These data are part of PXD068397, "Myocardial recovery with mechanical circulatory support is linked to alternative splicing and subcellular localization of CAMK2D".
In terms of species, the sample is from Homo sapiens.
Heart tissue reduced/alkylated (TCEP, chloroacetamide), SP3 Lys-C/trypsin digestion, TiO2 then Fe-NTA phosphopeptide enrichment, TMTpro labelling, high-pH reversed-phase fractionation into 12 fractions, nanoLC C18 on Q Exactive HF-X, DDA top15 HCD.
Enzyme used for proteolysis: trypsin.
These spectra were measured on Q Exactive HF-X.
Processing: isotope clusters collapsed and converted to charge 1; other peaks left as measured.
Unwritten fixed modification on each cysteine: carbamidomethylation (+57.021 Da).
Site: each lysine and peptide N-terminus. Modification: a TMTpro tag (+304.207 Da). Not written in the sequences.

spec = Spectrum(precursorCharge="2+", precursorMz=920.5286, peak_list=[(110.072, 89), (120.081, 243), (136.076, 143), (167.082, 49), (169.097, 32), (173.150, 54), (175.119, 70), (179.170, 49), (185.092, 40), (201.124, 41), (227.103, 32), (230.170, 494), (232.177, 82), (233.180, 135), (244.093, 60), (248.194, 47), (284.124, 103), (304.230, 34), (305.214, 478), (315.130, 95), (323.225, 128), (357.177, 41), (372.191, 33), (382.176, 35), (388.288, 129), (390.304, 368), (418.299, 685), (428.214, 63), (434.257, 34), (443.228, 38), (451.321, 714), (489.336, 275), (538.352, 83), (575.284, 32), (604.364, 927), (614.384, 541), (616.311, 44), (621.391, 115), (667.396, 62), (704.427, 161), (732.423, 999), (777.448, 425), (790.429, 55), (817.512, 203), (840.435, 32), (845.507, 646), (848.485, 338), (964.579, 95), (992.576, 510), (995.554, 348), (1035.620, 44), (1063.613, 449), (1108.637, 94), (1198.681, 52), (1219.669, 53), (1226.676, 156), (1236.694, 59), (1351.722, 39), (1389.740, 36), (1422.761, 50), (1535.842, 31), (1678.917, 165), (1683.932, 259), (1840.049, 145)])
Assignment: LADQIFAYYK, 0.99
Formula: C76[13C]14H136N14[15N]4O22
Precursor error: -0.1 ppm
Intensity explained: 79%
Backbone bonds with an ion: 9 of 9
Precursor neutral mass: 1839.043 Da
Order not fixed by the main ion series: none
Assignments: 451.321 y1 | 614.384 y2 | 777.448 y3 | 848.485 y4 | 995.554 y5 | 1108.637 y6 | 1236.694 y7 | 1351.722 y8 | 1422.761 y9 | 418.299 b1 | 489.336 b2 | 604.364 b3 | 732.423 b4 | 845.507 b5 | 992.576 b6 | 1063.613 b7 | 1226.676 b8 | 1389.740 b9 | 1219.669 y7-NH3 | 390.304 a1 | 704.427 a4 | 817.512 a5 | 964.579 a6 | 1035.620 a7 | 1198.681 a8 | 1840.049 p | 244.093 DQ internal | 315.130 ADQ internal | 357.177 DQI internal | 382.176 FAY internal | 428.214 ADQI internal | 120.081 imm. F | 136.076 imm. Y | 305.214 cleaved tag